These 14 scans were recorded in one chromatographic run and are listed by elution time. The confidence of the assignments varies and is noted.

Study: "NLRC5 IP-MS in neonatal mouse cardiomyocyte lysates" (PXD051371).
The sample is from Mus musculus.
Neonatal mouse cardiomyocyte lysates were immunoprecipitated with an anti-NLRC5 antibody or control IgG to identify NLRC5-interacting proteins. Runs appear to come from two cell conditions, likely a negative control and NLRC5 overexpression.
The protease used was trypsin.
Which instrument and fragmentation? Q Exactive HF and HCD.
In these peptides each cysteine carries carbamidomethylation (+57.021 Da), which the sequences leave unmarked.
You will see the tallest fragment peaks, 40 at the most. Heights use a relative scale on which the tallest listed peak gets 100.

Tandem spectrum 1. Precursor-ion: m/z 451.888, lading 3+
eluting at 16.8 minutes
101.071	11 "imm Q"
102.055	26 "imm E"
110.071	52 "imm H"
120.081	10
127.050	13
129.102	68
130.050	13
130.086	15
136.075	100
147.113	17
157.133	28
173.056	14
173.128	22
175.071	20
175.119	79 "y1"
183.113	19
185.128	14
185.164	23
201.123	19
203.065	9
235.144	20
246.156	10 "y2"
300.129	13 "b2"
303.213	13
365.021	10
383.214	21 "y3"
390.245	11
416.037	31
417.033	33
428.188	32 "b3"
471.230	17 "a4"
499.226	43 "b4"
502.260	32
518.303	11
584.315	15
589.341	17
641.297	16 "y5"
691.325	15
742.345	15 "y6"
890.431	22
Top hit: [Formyl]-RDQALTEEHAR
Probability: 85%
Modifications: formylation on the N-terminus
Monoisotopic mass: 1352.6433 Da
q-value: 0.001
Source protein: Alpha-actinin-1 (Actn1, Q7TPR4)
Protein's organism: Mus musculus

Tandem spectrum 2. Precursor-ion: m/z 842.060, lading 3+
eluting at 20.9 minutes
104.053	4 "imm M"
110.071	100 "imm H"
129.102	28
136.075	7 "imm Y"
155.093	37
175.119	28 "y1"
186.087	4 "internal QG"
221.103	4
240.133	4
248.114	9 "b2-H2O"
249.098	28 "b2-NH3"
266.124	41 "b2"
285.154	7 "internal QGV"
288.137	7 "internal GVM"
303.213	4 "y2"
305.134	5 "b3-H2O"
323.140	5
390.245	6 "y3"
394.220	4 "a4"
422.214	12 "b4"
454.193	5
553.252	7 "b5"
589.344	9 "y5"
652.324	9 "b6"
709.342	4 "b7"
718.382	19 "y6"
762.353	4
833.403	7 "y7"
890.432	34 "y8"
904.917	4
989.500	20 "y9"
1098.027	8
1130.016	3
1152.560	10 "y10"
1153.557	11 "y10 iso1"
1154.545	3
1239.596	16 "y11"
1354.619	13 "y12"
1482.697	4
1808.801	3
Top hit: HQGVMVGM[Oxidation]GQKDSYVGDEAQSKR selected as M+1
Probability: 50%
Other candidates: HQGVMVGM[Oxidation]GQ[Deamidated]KDSYVGDEAQSKR (35%)

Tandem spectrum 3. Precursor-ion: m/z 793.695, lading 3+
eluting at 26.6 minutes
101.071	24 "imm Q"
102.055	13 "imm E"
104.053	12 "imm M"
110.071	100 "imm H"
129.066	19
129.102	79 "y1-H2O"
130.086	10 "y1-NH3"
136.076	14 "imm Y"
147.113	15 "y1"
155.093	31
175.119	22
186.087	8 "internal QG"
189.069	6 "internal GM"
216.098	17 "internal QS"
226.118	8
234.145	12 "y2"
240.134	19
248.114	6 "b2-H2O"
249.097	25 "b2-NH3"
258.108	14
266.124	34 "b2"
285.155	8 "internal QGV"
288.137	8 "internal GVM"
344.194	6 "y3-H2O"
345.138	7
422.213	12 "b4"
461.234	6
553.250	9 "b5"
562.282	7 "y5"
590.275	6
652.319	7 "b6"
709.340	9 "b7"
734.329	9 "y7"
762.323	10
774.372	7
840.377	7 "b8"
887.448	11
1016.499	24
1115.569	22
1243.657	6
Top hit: HQGVMVGMGQKDS[Formyl]YVGDEAQSK
Probability: 20%
Other candidates: HQGVMVGMGQKDSYVGDEAQS[Formyl]K (5%)

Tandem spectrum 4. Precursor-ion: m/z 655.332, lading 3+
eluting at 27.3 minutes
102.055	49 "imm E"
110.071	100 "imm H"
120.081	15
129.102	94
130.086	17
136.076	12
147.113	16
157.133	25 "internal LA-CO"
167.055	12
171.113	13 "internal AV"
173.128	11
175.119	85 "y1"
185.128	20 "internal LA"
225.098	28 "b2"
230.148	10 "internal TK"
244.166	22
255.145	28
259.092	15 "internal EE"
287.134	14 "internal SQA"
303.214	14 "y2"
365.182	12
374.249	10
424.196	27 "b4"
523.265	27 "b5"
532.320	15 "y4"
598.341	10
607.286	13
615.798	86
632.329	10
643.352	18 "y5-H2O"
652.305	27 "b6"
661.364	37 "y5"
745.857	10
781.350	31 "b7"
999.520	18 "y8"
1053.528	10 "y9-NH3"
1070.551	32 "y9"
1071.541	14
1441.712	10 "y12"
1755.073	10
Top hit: HSQAVEELAD[Dehydrated]QLEQTKR
Probability: 85%
Modifications: dehydration on D10
Monoisotopic mass: 1962.9759 Da
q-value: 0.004
Source protein: Myosin-9 (Myh9, Q8VDD5)
Protein's organism: Mus musculus

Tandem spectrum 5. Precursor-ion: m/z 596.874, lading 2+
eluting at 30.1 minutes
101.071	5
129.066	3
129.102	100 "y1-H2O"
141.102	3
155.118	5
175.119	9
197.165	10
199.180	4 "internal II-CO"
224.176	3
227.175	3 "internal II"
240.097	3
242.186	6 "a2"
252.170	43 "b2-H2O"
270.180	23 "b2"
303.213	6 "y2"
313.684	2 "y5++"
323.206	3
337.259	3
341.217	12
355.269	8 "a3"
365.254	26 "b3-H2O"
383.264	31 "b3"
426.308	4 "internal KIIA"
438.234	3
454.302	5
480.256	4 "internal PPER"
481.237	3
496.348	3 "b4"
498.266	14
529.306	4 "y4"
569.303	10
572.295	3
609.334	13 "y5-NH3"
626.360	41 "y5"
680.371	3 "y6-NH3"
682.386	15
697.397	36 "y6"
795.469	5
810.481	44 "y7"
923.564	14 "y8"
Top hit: [Formyl]-IKIIAPPERK
Probability: 90%
Modifications: formylation on the N-terminus
Monoisotopic mass: 1191.7339 Da
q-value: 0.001

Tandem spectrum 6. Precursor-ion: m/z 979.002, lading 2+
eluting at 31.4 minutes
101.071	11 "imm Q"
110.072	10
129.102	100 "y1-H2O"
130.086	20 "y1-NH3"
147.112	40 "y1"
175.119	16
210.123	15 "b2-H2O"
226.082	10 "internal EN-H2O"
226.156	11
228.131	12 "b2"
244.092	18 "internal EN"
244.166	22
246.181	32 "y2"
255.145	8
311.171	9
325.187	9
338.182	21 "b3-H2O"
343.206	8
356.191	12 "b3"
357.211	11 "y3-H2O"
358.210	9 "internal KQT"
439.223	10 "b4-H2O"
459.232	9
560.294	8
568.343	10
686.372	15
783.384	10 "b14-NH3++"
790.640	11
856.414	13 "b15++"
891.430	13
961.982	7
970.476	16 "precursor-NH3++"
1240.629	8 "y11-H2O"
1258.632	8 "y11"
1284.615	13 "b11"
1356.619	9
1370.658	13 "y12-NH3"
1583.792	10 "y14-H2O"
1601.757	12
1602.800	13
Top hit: [Formyl]-AKQTLENERGELANEVK
Probability: 35%

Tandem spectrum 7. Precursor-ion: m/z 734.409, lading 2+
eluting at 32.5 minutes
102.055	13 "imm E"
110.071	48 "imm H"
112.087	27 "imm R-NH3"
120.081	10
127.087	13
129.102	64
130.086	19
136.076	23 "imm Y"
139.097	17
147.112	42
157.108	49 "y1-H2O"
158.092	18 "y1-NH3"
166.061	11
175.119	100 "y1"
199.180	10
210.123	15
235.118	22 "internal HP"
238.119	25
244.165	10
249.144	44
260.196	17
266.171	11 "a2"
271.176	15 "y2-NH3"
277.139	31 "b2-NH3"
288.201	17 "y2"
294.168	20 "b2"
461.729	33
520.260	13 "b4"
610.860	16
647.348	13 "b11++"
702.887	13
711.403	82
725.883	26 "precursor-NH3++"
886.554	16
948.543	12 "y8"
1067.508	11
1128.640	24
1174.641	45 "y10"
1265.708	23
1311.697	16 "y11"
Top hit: RHPEYAVS[Formyl]VLLR
Probability: 85%
Modifications: formylation on S8
Monoisotopic mass: 1466.7994 Da
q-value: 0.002
Source protein: Albumin (ALB, P02769)
Protein's organism: Bos taurus

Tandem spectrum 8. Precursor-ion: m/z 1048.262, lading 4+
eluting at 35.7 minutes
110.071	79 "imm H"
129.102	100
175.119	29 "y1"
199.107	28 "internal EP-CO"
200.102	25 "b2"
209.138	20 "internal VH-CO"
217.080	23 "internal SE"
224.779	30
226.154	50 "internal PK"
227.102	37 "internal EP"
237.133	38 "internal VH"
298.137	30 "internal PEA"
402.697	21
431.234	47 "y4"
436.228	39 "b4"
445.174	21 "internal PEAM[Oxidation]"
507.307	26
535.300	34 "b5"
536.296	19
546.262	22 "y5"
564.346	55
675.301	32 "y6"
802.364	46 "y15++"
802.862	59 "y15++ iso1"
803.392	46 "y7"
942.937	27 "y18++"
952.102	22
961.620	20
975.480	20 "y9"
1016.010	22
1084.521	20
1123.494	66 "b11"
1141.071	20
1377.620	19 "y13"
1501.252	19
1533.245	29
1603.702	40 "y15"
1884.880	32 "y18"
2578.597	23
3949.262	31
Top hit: AQVHVSEEGGEPEAM[Oxidation]LQVLGPKPALPEGTEDTAKEDAANR selected as M+3
Probability: 80%
Other candidates: AQVHVSEEGGEPEAM[Oxidation]LQ[Deamidated]VLGPKPALPEGTEDTAKEDAANR selected as M+2 (5%)
Source protein: Gelsolin (Gsn, P13020)
Protein's organism: Mus musculus

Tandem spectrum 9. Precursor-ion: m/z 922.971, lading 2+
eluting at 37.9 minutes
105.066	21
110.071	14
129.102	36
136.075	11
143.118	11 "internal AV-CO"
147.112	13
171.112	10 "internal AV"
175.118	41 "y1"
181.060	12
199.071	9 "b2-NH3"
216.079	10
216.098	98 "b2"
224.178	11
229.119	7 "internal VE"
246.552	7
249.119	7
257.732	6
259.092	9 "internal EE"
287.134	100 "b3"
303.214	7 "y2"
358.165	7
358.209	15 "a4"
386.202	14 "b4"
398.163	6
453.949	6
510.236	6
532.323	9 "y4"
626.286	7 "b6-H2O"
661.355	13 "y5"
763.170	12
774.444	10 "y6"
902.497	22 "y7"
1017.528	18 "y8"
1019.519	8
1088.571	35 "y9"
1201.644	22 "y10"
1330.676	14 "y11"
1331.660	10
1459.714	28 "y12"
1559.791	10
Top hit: SQAVEELADQLEQTKR
Probability: 99%
Modifications: none
Monoisotopic mass: 1843.9276 Da
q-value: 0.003
Source protein: Myosin-9 (Myh9, Q8VDD5)
Protein's organism: Mus musculus

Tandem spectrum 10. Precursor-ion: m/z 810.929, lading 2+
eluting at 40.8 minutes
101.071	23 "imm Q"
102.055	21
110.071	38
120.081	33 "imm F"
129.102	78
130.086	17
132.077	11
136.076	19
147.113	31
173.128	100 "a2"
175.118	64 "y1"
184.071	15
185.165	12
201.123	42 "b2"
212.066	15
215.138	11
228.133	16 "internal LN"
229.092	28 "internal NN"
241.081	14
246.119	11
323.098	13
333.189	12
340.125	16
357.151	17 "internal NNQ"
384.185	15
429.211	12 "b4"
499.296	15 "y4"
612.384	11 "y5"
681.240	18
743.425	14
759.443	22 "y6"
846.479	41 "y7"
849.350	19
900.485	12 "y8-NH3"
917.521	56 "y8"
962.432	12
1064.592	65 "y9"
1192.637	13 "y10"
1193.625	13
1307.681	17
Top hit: SLNNQFASFID[Dehydrated]KVR
Probability: 85%
Modifications: dehydration on D11
Monoisotopic mass: 1619.8420 Da
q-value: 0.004

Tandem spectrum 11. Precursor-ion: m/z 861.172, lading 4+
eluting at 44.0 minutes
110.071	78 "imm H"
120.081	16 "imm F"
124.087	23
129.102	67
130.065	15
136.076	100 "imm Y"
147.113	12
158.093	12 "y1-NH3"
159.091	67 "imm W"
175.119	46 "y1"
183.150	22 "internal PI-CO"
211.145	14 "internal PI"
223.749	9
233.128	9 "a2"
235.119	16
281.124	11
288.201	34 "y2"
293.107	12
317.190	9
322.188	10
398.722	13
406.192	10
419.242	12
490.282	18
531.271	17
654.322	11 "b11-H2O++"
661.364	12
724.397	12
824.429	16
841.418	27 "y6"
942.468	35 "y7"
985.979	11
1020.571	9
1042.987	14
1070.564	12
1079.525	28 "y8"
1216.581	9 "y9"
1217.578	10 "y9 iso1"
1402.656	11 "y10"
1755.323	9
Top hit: YPIEHGIITN[Deamidated]WDDIEKIWHHTFYNELR selected as M+1
Probability: 80%
Other candidates: YPIEHGIITNWDDIEKIWHHTFYNELR selected as M+2 (5%)
Source protein: Alpha-actin (Aa 40-375) (Acta1, Q61272)
Protein's organism: Mus musculus

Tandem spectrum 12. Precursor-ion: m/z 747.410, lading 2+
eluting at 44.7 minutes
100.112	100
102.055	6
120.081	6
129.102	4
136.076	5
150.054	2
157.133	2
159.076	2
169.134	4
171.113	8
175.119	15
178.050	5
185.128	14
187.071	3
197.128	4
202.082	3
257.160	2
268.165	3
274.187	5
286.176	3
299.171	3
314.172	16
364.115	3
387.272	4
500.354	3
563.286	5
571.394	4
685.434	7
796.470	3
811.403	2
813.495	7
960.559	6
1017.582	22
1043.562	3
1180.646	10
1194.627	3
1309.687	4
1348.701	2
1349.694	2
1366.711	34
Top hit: no peptide assigned

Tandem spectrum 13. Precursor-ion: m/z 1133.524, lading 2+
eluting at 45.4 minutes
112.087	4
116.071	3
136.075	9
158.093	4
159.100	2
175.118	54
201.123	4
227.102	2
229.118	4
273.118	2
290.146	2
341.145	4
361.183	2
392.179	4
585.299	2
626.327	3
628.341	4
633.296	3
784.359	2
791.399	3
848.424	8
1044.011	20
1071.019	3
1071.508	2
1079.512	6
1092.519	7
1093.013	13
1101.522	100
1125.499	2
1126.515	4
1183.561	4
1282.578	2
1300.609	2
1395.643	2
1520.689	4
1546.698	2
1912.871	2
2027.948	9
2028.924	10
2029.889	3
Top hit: unassigned

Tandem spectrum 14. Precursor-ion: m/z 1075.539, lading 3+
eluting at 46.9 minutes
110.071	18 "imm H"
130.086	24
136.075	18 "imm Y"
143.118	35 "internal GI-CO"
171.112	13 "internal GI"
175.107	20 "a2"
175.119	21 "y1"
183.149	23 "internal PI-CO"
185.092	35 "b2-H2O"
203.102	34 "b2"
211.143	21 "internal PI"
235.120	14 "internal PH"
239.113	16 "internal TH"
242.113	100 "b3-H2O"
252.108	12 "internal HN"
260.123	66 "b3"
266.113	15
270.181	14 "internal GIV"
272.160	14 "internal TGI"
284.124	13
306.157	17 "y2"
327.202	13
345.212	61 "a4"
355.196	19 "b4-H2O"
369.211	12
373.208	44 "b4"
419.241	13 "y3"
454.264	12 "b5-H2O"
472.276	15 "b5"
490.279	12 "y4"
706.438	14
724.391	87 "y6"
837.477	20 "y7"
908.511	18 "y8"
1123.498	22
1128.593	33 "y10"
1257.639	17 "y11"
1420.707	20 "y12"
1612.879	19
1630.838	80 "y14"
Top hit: TTGIVLDS[Formyl]GDGVTHNVPIYEGYALPHAIMR
Probability: 55%
Other candidates: TTGIVLDSGDGVT[Formyl]HNVPIYEGYALPHAIMR (25%)